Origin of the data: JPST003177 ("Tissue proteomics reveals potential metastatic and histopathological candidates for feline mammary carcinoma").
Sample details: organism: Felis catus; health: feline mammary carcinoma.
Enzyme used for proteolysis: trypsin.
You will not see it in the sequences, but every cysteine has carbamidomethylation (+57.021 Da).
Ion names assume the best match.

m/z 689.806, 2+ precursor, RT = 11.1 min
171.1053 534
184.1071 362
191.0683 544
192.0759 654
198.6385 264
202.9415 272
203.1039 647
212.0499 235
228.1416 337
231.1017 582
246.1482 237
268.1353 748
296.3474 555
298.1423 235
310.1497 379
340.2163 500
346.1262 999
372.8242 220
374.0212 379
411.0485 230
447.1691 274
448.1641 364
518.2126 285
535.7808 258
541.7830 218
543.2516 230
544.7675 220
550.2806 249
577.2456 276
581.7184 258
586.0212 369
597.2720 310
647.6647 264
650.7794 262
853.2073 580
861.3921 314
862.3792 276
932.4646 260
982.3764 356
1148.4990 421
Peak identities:
y4	597.2720
y6	861.3921
y9	1148.4990
b2	231.1017
b3	346.1262
b4	447.1691
b5	518.2126
a2	203.1039
Sequences that fit:
  TEDTATYYCVR (confidence 0.85)
  TEDTAVYYCTR (confidence 0.10)
Chemical formula: C58H87N15O22S
Calculated mass: 1377.5871 Da
Bonds covered: 5 of 10